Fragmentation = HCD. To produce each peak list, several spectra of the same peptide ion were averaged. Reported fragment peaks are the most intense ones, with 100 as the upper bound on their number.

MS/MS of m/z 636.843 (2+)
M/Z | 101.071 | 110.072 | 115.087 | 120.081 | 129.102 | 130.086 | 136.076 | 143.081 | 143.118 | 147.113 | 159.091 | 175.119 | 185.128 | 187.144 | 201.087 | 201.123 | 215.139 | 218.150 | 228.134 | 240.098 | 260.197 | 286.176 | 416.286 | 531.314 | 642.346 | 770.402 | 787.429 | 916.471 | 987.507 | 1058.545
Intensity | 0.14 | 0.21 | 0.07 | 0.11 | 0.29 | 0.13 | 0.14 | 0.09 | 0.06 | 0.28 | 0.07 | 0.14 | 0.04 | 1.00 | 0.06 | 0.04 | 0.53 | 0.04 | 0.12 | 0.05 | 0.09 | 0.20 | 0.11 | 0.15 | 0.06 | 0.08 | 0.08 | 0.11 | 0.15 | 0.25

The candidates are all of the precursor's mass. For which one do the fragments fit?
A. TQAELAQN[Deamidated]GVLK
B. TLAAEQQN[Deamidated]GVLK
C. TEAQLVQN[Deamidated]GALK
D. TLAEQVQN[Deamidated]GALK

It's B: TLAAEQQN[Deamidated]GVLK.

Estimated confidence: confident
Fragment matches: 187.144 [a2] | 215.139 [b2] | 129.102 [y1-H2O] | 147.113 [y1] | 1058.545 [y10] | 286.176 [b3] | 531.314 [y5] | 987.507 [y9] | 101.071 [Q immonium] | 130.086 [y1-NH3] | 916.471 [y8] | 416.286 [y4] | 260.197 [y2] | 143.081 [int. AA] | 787.429 [y7] | 770.402 [y7-NH3] | 115.087 [int. AA-CO] | 642.346 [y6-NH3] | 201.087 [int. AE] | 185.128 [int. LA]